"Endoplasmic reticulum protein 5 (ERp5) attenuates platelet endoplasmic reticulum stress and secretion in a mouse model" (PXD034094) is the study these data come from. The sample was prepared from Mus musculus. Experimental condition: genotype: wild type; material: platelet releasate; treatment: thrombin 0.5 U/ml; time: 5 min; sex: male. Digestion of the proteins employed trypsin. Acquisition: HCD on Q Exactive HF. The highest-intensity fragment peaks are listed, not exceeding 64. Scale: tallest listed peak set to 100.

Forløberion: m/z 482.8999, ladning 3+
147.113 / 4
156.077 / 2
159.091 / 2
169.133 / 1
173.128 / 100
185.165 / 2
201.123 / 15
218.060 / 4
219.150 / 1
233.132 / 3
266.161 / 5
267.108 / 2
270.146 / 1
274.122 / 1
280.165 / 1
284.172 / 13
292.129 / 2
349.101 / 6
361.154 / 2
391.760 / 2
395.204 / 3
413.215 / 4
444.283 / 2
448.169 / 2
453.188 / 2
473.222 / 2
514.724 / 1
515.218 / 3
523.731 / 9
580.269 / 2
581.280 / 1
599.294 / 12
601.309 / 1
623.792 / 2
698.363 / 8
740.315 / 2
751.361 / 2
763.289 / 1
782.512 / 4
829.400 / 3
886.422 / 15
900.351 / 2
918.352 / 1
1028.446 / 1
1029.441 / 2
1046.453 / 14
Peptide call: SLSLC[+57.0215]GMVWEHK
Confidence: confident, 99%
Runners-up: none in contention
Molecular formula: C63H99N17O18S2; Monoisotopic mass: 1445.6795 Da; Share of listed intensity explained: 88%; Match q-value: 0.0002; Order taken from the database: S1-L2
Marked peaks:
* 147.113 = y1
* 159.091 = immonium W
* 173.128 = a2
* 201.123 = b2
* 218.060 = int. C[+57.0215]G
* 266.161 = y2-H2O
* 267.108 = int. EH
* 270.146 = b3-H2O
* 274.122 = int. LC[+57.0215]
* 284.172 = y2
* 349.101 = int. C[+57.0215]GM
* 361.154 = int. SLC[+57.0215]
* 395.204 = y3-H2O
* 413.215 = y3
* 448.169 = int. C[+57.0215]GMV
* 453.188 = int. WEH
* 514.724 = y8-H2O++
* 515.218 = y8-NH3++
* 523.731 = y8++
* 580.269 = y9++
* 581.280 = y4-H2O
* 599.294 = y4
* 623.792 = y10++
* 698.363 = y5
* 829.400 = y6
* 886.422 = y7
* 1028.446 = y8-H2O
* 1046.453 = y8